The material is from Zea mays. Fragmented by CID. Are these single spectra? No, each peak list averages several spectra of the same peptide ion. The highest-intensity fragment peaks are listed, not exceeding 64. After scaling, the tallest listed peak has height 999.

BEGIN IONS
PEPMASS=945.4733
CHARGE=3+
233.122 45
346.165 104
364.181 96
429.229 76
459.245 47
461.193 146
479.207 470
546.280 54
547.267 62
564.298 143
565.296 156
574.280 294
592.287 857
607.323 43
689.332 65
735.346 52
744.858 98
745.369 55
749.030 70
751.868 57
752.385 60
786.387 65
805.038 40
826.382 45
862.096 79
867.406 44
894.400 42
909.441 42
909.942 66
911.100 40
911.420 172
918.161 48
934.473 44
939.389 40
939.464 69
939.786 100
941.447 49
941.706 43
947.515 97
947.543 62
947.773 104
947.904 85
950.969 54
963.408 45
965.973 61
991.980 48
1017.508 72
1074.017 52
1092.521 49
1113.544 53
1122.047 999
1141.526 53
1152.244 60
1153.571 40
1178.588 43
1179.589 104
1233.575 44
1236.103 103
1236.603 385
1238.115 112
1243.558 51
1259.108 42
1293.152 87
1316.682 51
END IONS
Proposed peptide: YSIDLPTNLSEIRPGQDVTVTTDN[+0.9840]GK (moderate); or YSIDLPTNLSEIRPGQ[+0.9840]DVTVTTDNGK (very weak)
Too few site-determining ions to place the modification firmly.
Marked peaks, taking the likeliest candidate:
b3-H2O: 346.17
b3: 364.18
internal SIDL: 429.23
b4-H2O: 461.19
b4: 479.21
a5: 564.30
b5-H2O: 574.28
b5: 592.29
b6: 689.33
y7: 735.35
y14++: 744.86
y14++ isotope: 745.37
y24+++: 862.10
y17++: 909.44
y17++ isotope: 909.94
precursor-H2O+++: 939.46
precursor-NH3+++: 939.79
b17-H2O++: 941.45
y18++: 965.97
b9: 1017.51
y21-NH3++: 1113.54
y21++: 1122.05
y22++: 1178.59
b11: 1233.58
y23++: 1236.10